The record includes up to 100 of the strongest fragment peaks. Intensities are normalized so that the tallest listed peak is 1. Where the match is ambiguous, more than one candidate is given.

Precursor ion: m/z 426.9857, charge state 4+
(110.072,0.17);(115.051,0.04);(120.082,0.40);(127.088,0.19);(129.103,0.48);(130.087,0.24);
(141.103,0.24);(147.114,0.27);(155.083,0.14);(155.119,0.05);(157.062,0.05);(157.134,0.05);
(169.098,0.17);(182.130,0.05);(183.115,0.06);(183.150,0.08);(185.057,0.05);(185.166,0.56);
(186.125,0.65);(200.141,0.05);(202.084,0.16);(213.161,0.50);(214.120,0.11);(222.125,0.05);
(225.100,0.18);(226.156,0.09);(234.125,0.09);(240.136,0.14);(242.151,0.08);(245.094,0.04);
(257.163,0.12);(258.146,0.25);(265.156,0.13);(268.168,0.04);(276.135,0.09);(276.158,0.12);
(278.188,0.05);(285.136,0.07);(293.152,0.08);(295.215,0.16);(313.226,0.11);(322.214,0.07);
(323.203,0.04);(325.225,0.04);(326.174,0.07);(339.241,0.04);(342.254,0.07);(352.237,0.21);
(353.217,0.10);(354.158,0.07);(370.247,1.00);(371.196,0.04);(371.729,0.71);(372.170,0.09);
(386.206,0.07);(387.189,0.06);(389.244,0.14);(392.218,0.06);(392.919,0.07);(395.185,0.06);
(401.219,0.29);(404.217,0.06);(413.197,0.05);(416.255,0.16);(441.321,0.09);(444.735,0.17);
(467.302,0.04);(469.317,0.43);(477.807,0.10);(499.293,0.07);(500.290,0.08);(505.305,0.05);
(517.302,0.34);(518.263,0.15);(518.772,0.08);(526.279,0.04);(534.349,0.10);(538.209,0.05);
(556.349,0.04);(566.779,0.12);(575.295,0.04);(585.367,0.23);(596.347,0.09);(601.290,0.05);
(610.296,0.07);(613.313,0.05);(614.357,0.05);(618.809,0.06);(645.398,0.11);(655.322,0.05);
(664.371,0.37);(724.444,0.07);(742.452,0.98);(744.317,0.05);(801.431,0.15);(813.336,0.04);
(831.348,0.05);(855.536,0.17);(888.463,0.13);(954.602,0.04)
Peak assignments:
147.114 y1+ +K
276.158 y2+ +E
389.244 y3+ +I
517.302 y4+ +Q
664.371 y5+ +F
801.431 y6+ +H
401.219 y6++
888.463 y7+ +S
444.735 y7++
575.295 y9++ +NF
618.809 y10++ +S
526.279 y14+++
200.141 b2+ +KA
313.226 b3+ +L
370.247 b4+ +G
469.317 b5+ +V
556.349 b6+ +S
129.103 y1-H2O+
130.087 y1-NH3+
258.146 y2-H2O+
499.293 y4-H2O+
392.218 y6-H2O++
566.779 y9-NH3++
610.296 y10-NH3++
182.130 b2-H2O+
183.115 b2-NH3+
295.215 b3-H2O+
352.237 b4-H2O+
353.217 b4-NH3+
226.156 b5-H2O++
342.254 a4+
441.321 a5+
242.151 internal-ALG
354.158 internal-FSH-H2O
371.196 internal-QIE
372.170 internal-FSH
413.197 internal-HFQ
518.263 internal-FQIE
110.072 H immonium
120.082 F immonium
Candidate sequences:
1. KALGVSNFSHFQIEK (prob. 99%)
Elemental formula: C78H121N21O22
Calculated mass: 1703.8995 Da
Intensity explained: 46%
Taxon: Homo sapiens
Measured neutral mass: 1703.914 Da
Order not fixed by the main ion series: N7-F8

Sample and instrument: Organism(s): Homo sapiens. The experiment used HCD for fragmentation.